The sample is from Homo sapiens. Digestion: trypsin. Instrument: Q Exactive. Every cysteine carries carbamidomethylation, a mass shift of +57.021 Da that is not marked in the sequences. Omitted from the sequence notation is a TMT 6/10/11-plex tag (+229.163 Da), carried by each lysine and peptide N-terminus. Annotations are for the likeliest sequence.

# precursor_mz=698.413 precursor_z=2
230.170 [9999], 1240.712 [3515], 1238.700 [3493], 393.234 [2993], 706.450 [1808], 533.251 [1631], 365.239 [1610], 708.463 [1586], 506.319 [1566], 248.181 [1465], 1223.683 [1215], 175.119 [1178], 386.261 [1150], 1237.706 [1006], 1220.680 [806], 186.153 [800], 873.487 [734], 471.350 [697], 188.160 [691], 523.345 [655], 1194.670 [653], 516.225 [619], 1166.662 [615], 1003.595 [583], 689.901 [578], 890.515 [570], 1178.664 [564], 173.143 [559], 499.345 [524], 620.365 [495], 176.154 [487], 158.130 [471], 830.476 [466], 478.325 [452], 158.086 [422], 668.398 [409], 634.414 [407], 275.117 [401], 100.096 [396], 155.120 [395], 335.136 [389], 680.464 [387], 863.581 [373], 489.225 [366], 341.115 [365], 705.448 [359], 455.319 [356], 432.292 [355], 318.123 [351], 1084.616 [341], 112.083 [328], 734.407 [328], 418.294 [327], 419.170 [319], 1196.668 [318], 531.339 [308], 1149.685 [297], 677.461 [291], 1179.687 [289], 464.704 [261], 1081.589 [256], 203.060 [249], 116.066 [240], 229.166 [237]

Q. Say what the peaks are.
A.
175.119: y1
230.170: intact tag
318.123: y2-NH3
365.239: a1
393.234: b1
419.170: y3-NH3
478.325: a2
506.319: b2
516.225: y4-NH3
531.339: b5 2+
533.251: y4
689.901: parent-NH3 2+
863.581: b3
873.487: y5-NH3
890.515: y5
1003.595: y6

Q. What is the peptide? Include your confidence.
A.
* YIKPTCR | 98%